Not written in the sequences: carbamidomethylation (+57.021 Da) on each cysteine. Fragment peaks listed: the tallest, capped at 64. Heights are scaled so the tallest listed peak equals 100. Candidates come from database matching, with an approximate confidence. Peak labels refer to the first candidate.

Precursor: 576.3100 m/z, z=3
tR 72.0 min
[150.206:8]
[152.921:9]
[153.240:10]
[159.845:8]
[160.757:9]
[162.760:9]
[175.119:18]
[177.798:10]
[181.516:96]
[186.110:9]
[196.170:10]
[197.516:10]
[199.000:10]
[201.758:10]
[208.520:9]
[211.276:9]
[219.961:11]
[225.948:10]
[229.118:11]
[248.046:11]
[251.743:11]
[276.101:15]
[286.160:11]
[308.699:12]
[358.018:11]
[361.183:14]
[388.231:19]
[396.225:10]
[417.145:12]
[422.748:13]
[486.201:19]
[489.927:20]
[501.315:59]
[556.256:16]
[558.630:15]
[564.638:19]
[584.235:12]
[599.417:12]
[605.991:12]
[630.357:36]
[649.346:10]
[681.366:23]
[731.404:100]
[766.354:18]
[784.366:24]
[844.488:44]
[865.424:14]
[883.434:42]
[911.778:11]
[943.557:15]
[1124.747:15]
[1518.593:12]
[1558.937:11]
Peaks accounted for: 175.119 y(1) +R; 388.231 y(3) +NV; 501.315 y(4) +I; 630.357 y(5) +E; 731.404 y(6) +T; 844.488 y(7) +L; 422.748 y(7)²⁺; 943.557 y(8) +V; 396.225 b(4); 556.256 b(5) +C; 784.366 b(7) +LD; 883.434 b(8) +V; 766.354 b(7)-H2O; 865.424 b(8)-H2O; 229.118 internal-LD; 486.201 internal-PCLD
Assignment: QLGPCLDVLTEINVR - 0.99
Modified residues: only the fixed ones
Monoisotopic mass: 1725.9084 Da
Intensity explained: 47%
Backbone bonds with an ion: 9 of 14

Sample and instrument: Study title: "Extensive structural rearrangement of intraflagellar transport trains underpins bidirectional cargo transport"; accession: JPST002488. The material is from Chlamydomonas reinhardtii. Recorded for this sample: strain: CC-4422 (dhc1b-3, mt+); genotype: dhc1b-3 temperature-sensitive dynein-2 heavy chain mutant; material: cilia; treatment: 34 °C for 10 hours, in situ DSSO cross-linking; medium: Tris-acetate-phosphate (TAP); extract: DSSO cross-linked peptides, size exclusion chromatography fraction; fraction: SEC C4. The peptides result from digestion with trypsin. Measurements were performed with Orbitrap Eclipse as the instrument.